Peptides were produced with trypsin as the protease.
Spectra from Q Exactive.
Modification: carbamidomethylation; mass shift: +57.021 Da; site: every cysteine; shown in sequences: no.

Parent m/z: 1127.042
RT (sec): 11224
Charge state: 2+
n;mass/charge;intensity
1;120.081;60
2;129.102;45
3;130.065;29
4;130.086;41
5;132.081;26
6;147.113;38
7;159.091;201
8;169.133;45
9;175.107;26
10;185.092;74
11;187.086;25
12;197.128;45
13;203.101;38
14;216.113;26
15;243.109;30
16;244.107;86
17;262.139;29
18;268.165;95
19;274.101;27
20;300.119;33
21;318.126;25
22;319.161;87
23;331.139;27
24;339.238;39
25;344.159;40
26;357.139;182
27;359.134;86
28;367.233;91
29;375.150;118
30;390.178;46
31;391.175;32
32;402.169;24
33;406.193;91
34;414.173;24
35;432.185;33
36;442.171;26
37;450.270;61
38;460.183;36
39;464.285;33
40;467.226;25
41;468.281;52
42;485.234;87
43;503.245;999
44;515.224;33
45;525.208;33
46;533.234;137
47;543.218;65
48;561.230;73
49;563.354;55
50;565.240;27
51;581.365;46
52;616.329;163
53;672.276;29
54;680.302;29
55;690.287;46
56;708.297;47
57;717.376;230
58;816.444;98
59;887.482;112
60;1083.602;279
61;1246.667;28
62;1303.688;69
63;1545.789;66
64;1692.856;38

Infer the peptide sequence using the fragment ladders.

With m/z 1127.042 and charge 2+, the precursor has a neutral mass of 2252.069 Da.

y ladder (C-terminus first), start = water + proton (19.018):
y1 147.113: +128.095 = K
y2 262.139: +115.026 = D
y3 319.161: +57.022 = G
y4 406.193: +87.032 = S
y5 503.245: +97.052 = P
y6 616.329: +113.084 = L/I
y7 717.376: +101.047 = T
y8 816.444: +99.068 = V
y9 887.482: +71.038 = A
y11 1083.602: +196.120 = a gap that could be P + V
y12 1246.667: +163.065 = Y
y13 1303.688: +57.021 = G
y 1545.789: +242.101 = a gap that could be N + Q
y 1692.856: +147.067 = F
From the end of the y ladder to the whole peptide (MH+): 560.22 = a stretch that the mass alone does not identify

b-ion series, N-terminus onward, starting at 1.007 (a proton):
b2 203.101: +202.094 = a gap that could be A + M, or T + T
b3 318.126: +115.025 = D
b4 375.150: +57.024 = G
b5 561.230: +186.080 = W
b6 708.297: +147.067 = F

Together the steps give <gap 202.094>DGWF<gap 242.101>GY<gap 196.120>AVTLPSGDK, with each open stretch written as its mass. Each L may be isoleucine.

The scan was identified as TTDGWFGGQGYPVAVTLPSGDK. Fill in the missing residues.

202.094: TT, 202.095 by calculation
242.101: GGQ, 242.102 by calculation
196.120: PV, 196.121 by calculation
Peptide mass: 2252.075 Da (calculated).

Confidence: high, 99%
Marked peaks: y5 503.25 | y11 1083.60 | y7 717.38 | immonium W 159.09 | b4-H2O 357.14 | y6 616.33 | a5 533.23 | b4 375.15 | y9 887.48 | y8 816.44 | int PVA 268.17 | int PVAV 367.23 | y4 406.19 | y3 319.16 | y5-H2O 485.23 | int DGW 359.13 | int GW 244.11 | b2-H2O 185.09 | b5 561.23 | y13 1303.69 | y16 1545.79 | b5-H2O 543.22 | immonium F 120.08 | int PVAVT 468.28 | b6 708.30 | int FGGQ 390.18 | int PVAVTL 581.37 | b6-H2O 690.29 | int PV 197.13 | int PV-CO 169.13 | y1-H2O 129.10 | y1-NH3 130.09 | b2 203.10 | y17 1692.86 | y1 147.11 | int TDGW 460.18 | b3-H2O 300.12 | int GWF 391.18 | int GGQ 243.11 | a6 680.30 | y2 262.14 | y12 1246.67 | int TDG 274.10 | a2 175.11 | int GW-CO 216.11 | b3 318.13